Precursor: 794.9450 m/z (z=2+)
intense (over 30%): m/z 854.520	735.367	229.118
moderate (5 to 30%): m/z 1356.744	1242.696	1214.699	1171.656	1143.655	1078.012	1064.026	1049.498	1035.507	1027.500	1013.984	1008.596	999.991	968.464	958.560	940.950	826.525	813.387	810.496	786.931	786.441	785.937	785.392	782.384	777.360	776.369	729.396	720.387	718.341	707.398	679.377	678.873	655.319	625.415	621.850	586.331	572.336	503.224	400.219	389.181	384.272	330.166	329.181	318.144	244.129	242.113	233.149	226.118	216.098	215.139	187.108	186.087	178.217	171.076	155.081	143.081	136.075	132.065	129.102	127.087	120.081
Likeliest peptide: KVRIQTQPGYANTL (confidence 0.99)
Elemental formula: C70H117N21O21
Precursor error: +1.4 ppm
Explained intensity: 59%
Bond coverage: 8 of 13
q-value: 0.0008
Taxon: Homo sapiens
Precursor neutral mass: 1587.875 Da
Peak labels: 854.520 b7; 735.367 y7; 1242.696 b11; 1171.656 b10; 155.081 PG internal; 127.087 PG-CO internal; 826.525 a7; 1356.744 b12; 679.377 b12 2+ isotope; 586.331 b10 2+; 678.873 b12 2+; 1008.596 b9; 621.850 b11 2+; 1214.699 a11; 233.149 y2; 318.144 PGY internal; 329.181 y3-H2O; 389.181 PGYA internal; 216.098 NT internal; 503.224 PGYAN internal; 226.118 QP internal; 718.341 y7-NH3; 136.075 Y immonium; 785.937 parent-H2O 2+; 215.139 y2-H2O; 384.272 b3; 729.396 b13 2+; 330.166 y3-NH3; 625.415 b5; 400.219 y4-H2O; 720.387 b13-H2O 2+; 186.087 AN internal

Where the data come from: Derived from Homo sapiens. Recorded for this sample: extract: HLA-I bound peptides (immunoprecipitation). Sample preparation did not include digestion with a protease. Measured on Orbitrap Fusion Lumos (HCD).